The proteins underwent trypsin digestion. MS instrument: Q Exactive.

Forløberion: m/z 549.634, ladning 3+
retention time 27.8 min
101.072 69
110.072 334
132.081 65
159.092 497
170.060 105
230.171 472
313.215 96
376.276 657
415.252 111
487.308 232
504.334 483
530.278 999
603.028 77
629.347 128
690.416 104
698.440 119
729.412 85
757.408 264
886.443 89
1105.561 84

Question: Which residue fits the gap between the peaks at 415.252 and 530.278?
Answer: Spacing 115.026 -> aspartate (D), residue mass 115.027.

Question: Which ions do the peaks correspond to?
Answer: 376.276 -> y1 +K[TMT6plex] | 504.334 -> y2 +Q | 690.416 -> y3 +W | 415.252 -> b2 +[TMT6plex]-NA | 530.278 -> b3 +D | 629.347 -> b4 +V | 757.408 -> b5 +Q | 886.443 -> b6 +E | 487.308 -> y2-NH3 | 729.412 -> a5 | 101.072 -> Imm-Q | 159.092 -> Imm-W | 230.171 -> tag ion

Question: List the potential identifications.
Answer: [TMT6plex]-NADVQEAWQK[TMT6plex]
Match confidence: near certain

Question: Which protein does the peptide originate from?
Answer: Hemoglobin subunit beta-1 (ba1, Q90486), residues 125 to 134.

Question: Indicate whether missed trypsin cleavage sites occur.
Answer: Missed cleavages: none.